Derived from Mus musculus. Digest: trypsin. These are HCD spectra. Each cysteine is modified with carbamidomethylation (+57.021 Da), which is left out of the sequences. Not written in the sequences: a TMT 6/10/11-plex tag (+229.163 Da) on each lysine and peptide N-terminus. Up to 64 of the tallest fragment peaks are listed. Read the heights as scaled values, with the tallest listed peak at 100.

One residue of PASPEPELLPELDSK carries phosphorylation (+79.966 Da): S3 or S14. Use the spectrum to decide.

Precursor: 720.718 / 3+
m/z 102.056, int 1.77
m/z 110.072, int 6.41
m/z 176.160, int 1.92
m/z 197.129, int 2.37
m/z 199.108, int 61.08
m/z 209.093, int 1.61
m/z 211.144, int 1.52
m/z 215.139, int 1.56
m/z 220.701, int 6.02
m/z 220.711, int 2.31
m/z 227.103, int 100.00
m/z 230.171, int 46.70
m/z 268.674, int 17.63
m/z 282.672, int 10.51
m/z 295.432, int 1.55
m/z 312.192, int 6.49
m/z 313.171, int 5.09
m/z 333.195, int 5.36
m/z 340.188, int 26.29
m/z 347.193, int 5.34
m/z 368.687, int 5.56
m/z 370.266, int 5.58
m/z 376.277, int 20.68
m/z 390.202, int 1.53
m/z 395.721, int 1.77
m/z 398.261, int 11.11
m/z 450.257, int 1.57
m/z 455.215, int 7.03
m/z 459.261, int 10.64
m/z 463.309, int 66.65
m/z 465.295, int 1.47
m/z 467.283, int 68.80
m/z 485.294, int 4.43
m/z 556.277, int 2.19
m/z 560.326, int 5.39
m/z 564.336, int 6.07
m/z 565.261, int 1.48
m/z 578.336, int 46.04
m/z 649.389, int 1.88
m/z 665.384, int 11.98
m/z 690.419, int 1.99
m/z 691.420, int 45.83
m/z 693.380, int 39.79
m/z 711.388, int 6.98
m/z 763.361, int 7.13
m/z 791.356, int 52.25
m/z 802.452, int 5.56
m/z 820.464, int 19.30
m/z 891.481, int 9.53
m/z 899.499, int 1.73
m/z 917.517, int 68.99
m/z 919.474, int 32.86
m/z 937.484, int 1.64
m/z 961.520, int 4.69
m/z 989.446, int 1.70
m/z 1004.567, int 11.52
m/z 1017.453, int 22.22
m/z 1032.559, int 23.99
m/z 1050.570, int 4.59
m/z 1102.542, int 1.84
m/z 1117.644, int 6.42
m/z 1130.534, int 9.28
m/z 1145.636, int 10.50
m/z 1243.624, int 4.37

The modification is located at S3, i.e. PAS(ph)PEPELLPELDSK. With the modification on S3 there is a fit to y2 at 463.309, b5 at 791.356 and y6 at 917.517; with it on S14 there is not.

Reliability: high, 99%
Ions assigned:
PE internal	227.103
y6	917.517
b3-H3PO4	467.283
y2	463.309
PE-CO internal	199.108
b5	791.356
tag ion	230.171
y3	578.336
y4	691.420
b5-H3PO4	693.380
b7-H3PO4	919.474
PEL internal	340.188
b8-H3PO4	1032.559
b7	1017.453
y1	376.277
y5	820.464
b2	398.261
y6 2+	459.261
b9-H3PO4	1145.636
b8	1130.534
a5	763.361
PELD internal	455.215
b4-H3PO4	564.336
a2	370.266
y5-H2O	802.452
y3-H2O	560.326
b9	1243.624
a8	1102.542
immonium E	102.056
y6-H2O	899.499
PE-H2O internal	209.093
y6-H2O 2+	450.257
LP internal	211.144
b3	565.261